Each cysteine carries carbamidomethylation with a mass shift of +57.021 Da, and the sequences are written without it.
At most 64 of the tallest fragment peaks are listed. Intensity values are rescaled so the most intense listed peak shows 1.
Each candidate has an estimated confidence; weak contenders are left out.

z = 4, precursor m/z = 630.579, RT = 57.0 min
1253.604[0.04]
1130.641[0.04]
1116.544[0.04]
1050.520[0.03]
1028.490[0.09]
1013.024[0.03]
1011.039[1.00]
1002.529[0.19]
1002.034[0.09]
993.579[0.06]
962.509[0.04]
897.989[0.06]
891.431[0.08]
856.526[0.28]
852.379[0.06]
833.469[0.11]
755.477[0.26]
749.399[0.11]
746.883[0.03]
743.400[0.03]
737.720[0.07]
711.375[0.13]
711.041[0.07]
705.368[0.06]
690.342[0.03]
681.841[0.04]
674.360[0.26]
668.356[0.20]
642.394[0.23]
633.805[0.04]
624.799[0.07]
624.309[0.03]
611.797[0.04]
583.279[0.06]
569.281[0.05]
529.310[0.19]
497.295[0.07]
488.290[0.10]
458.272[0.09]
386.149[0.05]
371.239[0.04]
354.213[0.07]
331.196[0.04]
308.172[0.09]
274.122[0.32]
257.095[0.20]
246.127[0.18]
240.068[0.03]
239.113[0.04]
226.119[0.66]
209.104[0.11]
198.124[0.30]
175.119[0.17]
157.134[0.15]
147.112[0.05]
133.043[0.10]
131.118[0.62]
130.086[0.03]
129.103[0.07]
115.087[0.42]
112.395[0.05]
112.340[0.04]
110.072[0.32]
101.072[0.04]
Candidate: ICPQPEEHRIQ[Deamidated]HHTLLASPVR
Conf.: fair, 65%
Close rivals: ICPQPEEHR[Deamidated]IQHHTLLASPVR (speculative, 30%)
The fragments leave the site open.
Source protein: Alpha-2-macroglobulin (A2M, Q7SIH1)
Organism: Bos taurus
Measured neutral mass: 2518.287 Da
Assignments for the leading candidate:
1253.604[0.04] [none]
1130.641[0.04] [y10]
1116.544[0.04] [none]
1050.520[0.03] [none]
1028.490[0.09] [none]
1013.024[0.03] [none]
1011.039[1.00] [y17^2]
1002.529[0.19] [y17-NH3^2]
1002.034[0.09] [y17-H2O^2]
993.579[0.06] [y9]
962.509[0.04] [y16^2]
897.989[0.06] [y15^2]
891.431[0.08] [none]
856.526[0.28] [y8]
852.379[0.06] [none]
833.469[0.11] [y14^2]
755.477[0.26] [y7]
749.399[0.11] [y19^3]
746.883[0.03] [none]
743.400[0.03] [none]
737.720[0.07] [none]
711.375[0.13] [none]
711.041[0.07] [none]
705.368[0.06] [none]
690.342[0.03] [none]
681.841[0.04] [none]
674.360[0.26] [y17^3]
668.356[0.20] [none]
642.394[0.23] [y6]
633.805[0.04] [none]
624.799[0.07] [none]
624.309[0.03] [none]
611.797[0.04] [none]
583.279[0.06] [none]
569.281[0.05] [none]
529.310[0.19] [y5]
497.295[0.07] [y9^2]
488.290[0.10] [y9-H2O^2]
458.272[0.09] [y4]
386.149[0.05] [internal-CPQ]
371.239[0.04] [y3]
354.213[0.07] [y3-NH3]
331.196[0.04] [none]
308.172[0.09] [none]
274.122[0.32] [b2]
257.095[0.20] [none]
246.127[0.18] [a2]
240.068[0.03] [none]
239.113[0.04] [internal-HT]
226.119[0.66] [internal-PQ]
209.104[0.11] [none]
198.124[0.30] [internal-PQ-CO]
175.119[0.17] [y1]
157.134[0.15] [none]
147.112[0.05] [none]
133.043[0.10] [C(cam) immonium]
131.118[0.62] [none]
130.086[0.03] [none]
129.103[0.07] [none]
115.087[0.42] [none]
112.395[0.05] [none]
112.340[0.04] [none]
110.072[0.32] [H immonium]
101.072[0.04] [Q immonium]

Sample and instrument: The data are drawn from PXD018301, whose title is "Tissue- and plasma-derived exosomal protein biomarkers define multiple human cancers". The study covers Homo sapiens and Mus musculus. The sample: material: exosomes from cell culture supernatant; extract: sequential ultracentrifugation, tryptic digest. Peptides were generated by digestion with trypsin. The method of fragmentation was HCD.